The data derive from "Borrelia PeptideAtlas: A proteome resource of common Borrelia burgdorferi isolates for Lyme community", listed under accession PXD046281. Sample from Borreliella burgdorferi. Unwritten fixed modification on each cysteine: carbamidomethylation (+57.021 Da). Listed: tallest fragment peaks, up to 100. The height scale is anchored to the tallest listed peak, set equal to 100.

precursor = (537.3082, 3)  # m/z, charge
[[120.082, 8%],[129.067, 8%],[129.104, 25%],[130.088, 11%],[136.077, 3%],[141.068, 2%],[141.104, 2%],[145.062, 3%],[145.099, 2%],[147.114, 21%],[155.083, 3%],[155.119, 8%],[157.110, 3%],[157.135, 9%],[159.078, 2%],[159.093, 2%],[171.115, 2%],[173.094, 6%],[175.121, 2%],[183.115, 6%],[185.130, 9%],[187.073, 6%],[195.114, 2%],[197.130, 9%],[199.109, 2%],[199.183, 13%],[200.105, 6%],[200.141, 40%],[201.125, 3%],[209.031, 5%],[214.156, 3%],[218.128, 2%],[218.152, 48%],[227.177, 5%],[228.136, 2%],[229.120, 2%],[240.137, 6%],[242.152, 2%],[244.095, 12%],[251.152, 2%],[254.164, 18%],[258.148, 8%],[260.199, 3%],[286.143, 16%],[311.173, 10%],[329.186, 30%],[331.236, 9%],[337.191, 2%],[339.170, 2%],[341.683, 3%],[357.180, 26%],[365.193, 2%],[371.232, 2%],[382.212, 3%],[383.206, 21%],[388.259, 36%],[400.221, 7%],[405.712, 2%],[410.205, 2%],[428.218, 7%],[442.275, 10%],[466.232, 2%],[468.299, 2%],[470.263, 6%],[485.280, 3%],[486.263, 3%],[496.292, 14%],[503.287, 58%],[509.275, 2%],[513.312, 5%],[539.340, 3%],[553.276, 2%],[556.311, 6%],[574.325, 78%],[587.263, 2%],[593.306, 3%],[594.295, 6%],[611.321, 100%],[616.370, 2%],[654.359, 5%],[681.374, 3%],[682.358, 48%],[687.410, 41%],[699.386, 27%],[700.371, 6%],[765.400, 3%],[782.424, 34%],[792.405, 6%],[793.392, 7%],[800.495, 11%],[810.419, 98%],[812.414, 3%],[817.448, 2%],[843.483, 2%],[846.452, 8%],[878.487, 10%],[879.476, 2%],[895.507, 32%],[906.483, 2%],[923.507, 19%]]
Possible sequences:
#1 RPELDAQIIAN(deam)GIAK	99%
Modified residues: deamidation on N11
Chemical formula: C70H120N20O23
Error: +11.9 ppm
Intensity explained: 79%
Observed mass: 1608.903 Da
Order not shown by the fragments: none
Annotation: [(129.104, "y1-H2O"), (130.088, "y1-NH3"), (147.114, "y1"), (157.135, "IA-CO internal"), (159.078, "DA-CO internal"), (171.115, "GI internal"), (185.130, "IA internal"), (187.073, "DA internal"), (199.183, "II-CO internal"), (200.105, "AQ internal"), (200.141, "y2-H2O"), (201.125, "y2-NH3"), (214.156, "QI-CO internal"), (218.152, "y2"), (227.177, "II internal"), (229.120, "LD internal"), (240.137, "b4-NH3++"), (242.152, "QI internal"), (244.095, "AN(deam)G internal"), (254.164, "b2"), (286.143, "N(deam)GI internal"), (331.236, "y3"), (341.683, "b6++"), (357.180, "IAN(deam)G internal"), (365.193, "b3-H2O"), (371.232, "y4-NH3"), (383.206, "b3"), (388.259, "y4"), (405.712, "b7++"), (428.218, "LDAQ internal"), (468.299, "a4"), (485.280, "y14+++"), (486.263, "y5-NH3"), (496.292, "b4"), (503.287, "y5"), (574.325, "y6"), (593.306, "b5-H2O"), (594.295, "b5-NH3"), (611.321, "b5"), (654.359, "a6"), (682.358, "b6"), (687.410, "y7"), (782.424, "a7"), (792.405, "b7-H2O"), (793.392, "b7-NH3"), (800.495, "y8"), (810.419, "b7"), (895.507, "a8"), (906.483, "b8-NH3"), (923.507, "b8")]